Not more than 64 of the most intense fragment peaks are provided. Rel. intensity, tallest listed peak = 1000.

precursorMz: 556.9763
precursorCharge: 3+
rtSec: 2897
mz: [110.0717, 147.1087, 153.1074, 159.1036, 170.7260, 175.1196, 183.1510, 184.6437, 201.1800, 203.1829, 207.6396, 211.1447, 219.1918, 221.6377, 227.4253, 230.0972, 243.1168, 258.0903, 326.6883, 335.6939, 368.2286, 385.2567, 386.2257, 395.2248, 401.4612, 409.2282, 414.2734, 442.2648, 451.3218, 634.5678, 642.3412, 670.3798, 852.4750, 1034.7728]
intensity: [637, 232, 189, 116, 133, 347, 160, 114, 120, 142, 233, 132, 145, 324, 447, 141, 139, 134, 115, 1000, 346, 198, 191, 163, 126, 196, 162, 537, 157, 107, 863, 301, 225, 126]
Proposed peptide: (+304.21)-HIDFPIPC(+57.02)PLR
Reliability: 99%
Mods: an iTRAQ 8-plex tag on the N-terminus and carbamidomethylation on C8
Formula: C70[13C]7H121N20[15N]O18S
Calculated mass: 1667.9124 Da
Backbone bonds with an ion: 6 of 10
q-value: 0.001
Precursor neutral mass: 1667.907 Da
Assigned peaks:
imm. H	110.07
y1	175.12
int PI	211.14
b1²⁺	221.64
int PC(+57.02)-CO	230.10
int PC(+57.02)	258.09
b3-H2O²⁺	326.69
b3²⁺	335.69
y3-NH3	368.23
y3	385.26
b4²⁺	409.23
a1	414.27
b1	442.26
y5	642.34
b3	670.38
y7	852.48

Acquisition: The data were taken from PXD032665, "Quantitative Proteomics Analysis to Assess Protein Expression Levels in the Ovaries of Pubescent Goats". Sample species: Capra hircus. Recorded for this sample: strain: Anhui white goat; material: ovary; itraq mix: prepubertal and pubertal ovaries. Digest: trypsin. MS/MS acquired on Q Exactive HF.